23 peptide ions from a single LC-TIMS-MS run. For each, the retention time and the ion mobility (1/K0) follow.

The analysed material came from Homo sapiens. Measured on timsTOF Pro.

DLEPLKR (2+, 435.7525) RT 26.0 min; 1/K0 = 0.798
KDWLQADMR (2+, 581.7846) RT 39.8 min; 1/K0 = 0.919
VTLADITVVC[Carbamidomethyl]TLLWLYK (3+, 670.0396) RT 111.7 min; 1/K0 = 0.916
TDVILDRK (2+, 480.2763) RT 23.1 min; 1/K0 = 0.846
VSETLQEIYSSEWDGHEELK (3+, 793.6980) RT 67.1 min; 1/K0 = 0.993
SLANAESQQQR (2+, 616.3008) RT 16.1 min; 1/K0 = 0.901
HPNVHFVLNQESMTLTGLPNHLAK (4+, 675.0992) RT 63.8 min; 1/K0 = 0.989
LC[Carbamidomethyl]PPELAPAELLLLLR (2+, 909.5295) RT 109.0 min; 1/K0 = 1.147
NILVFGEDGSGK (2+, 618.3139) RT 55.1 min; 1/K0 = 0.937
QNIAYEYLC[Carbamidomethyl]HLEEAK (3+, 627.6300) RT 69.7 min; 1/K0 = 0.928
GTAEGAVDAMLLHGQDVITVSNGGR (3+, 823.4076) RT 74.5 min; 1/K0 = 1.099
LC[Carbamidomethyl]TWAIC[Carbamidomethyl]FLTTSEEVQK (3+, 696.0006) RT 88.6 min; 1/K0 = 0.941
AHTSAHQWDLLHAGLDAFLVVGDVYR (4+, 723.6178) RT 97.7 min; 1/K0 = 0.950
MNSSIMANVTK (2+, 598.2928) RT 39.7 min; 1/K0 = 0.916
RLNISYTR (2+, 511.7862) RT 26.4 min; 1/K0 = 0.873
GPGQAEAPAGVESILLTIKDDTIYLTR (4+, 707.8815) RT 105.3 min; 1/K0 = 0.960
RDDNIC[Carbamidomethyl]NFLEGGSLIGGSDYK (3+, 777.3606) RT 75.8 min; 1/K0 = 0.914
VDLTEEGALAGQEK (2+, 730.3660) RT 46.2 min; 1/K0 = 1.011
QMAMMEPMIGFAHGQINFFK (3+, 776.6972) RT 91.7 min; 1/K0 = 1.028
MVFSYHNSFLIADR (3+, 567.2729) RT 65.3 min; 1/K0 = 0.818
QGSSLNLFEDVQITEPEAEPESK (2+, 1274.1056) RT 81.2 min; 1/K0 = 1.321
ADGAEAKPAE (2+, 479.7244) RT 4.6 min; 1/K0 = 0.796
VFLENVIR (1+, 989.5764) RT 59.7 min; 1/K0 = 1.239